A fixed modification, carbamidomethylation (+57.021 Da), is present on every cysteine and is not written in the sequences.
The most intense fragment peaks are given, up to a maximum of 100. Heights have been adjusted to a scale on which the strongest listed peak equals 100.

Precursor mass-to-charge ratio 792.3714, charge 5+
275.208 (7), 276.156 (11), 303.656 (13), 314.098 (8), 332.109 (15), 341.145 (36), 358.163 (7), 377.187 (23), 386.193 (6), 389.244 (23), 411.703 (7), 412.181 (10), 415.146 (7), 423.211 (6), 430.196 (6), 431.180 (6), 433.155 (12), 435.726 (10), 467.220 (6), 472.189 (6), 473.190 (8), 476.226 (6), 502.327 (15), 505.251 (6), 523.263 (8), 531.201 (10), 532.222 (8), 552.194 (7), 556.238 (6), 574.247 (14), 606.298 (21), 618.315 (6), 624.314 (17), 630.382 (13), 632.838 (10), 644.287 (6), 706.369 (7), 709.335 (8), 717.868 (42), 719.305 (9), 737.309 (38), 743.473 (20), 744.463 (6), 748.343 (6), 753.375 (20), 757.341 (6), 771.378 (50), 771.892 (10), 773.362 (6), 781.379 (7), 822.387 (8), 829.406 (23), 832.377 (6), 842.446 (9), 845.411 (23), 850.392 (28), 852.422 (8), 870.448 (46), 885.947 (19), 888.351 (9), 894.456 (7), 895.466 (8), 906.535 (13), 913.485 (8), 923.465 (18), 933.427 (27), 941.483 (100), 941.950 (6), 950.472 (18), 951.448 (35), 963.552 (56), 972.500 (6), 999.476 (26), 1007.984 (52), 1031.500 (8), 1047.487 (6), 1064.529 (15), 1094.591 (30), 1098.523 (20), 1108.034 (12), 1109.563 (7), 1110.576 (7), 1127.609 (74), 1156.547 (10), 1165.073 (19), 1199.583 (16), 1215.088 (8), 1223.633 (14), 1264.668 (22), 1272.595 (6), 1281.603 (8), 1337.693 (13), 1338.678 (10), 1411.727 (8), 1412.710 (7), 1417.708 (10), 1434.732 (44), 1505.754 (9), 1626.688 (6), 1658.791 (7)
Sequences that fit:
#1 GKSEGDYITFTDTDVNSLDEIDMFHPTYTYINKK 99%
Modified residues: none; Mass error: -2.4 ppm; Bonds covered: 19 of 33; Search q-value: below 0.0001; Protein match: Nicotinate phosphoribosyltransferase (IGS65_005590, A0AAX1K0Z5); Precursor neutral mass: 3956.821 Da; Residues whose order the peaks leave open: G1-D6, T11-V15, P26-Y30
Fragment matches: y2 (275.21), y3 (389.24), y4 (502.33), y9 (1127.61), y10 (1264.67), y10++ (632.84), y11 (1411.73), y11++ (706.37), y12++ (771.89), y13++ (829.41), y14++ (885.95), y15++ (950.47), y16++ (1007.98), y17++ (1064.53), y18++ (1108.03), y19++ (1165.07), b6 (574.25), b7 (737.31), b8 (850.39), b9 (951.45), b9++ (476.23), b10 (1098.52), y9-NH3 (1110.58), y10-NH3++ (624.31), y15-NH3++ (941.95), y16-NH3++ (999.48), y19-NH3++ (1156.55), b6-H2O (556.24), b7-H2O (719.31), b8-H2O (832.38), b9-H2O (933.43), b9-H2O++ (467.22), internal DTD-H2O (314.10), internal DTD (332.11), internal LDE (358.16), internal TDVN (430.20), internal DTDV (431.18), internal TDTD (433.16), internal DEID (473.19), internal DMFH (531.20)
Likely co-fragmented peptide: HGQSITFVAPNEMGYLQIIEK [z=3] - y2 (276.16), b5 (523.26), y5 (630.38), b7 (771.38), b8 (870.45), y7 (906.54), b9 (941.48), y8 (963.55), y9 (1094.59), y10 (1223.63), y12 (1434.73)

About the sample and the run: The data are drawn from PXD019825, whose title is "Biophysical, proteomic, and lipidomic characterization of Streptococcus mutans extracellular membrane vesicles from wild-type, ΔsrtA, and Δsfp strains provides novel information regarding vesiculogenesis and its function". The sample was prepared from Streptococcus mutans serotype C. Recorded for this sample: material: cytoplasmic membrane; medium: Terleckyj defined medium; genotype: wild type. Peptides were generated by digestion with trypsin. The mass spectrometer was Q Exactive HF.